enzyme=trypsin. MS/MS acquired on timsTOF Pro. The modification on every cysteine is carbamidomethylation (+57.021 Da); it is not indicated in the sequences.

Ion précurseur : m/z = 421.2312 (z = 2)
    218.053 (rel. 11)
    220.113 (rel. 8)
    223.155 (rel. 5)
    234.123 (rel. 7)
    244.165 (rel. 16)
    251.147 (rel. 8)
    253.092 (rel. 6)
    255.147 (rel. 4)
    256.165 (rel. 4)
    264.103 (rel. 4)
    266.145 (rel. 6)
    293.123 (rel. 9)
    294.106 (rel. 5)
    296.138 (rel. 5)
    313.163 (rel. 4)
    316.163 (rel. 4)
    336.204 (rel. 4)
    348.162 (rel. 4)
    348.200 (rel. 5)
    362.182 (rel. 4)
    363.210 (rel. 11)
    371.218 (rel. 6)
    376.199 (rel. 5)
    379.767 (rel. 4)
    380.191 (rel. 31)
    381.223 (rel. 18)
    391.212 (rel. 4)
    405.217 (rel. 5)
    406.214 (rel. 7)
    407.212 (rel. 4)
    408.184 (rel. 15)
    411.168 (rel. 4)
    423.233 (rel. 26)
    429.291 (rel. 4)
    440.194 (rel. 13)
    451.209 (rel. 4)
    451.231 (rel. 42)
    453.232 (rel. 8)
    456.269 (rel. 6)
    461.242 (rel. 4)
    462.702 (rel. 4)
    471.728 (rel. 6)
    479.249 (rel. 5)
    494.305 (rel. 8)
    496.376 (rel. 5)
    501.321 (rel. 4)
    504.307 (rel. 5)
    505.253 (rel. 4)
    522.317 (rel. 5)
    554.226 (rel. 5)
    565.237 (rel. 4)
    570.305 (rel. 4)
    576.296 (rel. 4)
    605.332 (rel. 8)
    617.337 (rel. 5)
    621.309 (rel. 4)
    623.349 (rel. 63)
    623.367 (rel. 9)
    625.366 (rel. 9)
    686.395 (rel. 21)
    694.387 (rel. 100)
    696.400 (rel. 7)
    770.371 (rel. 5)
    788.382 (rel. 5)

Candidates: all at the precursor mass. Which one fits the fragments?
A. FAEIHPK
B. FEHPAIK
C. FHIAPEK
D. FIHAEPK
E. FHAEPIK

Candidate A.

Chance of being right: 0.95
Labelled peaks:
mz,ion
244.165,y2
348.162,b3
348.200,IHP internal
362.182,EIH-H2O internal
380.191,EIH internal
381.223,y3
451.231,AEIH internal
461.242,b4
494.305,y4
605.332,y5-H2O
623.349,y5
694.387,y6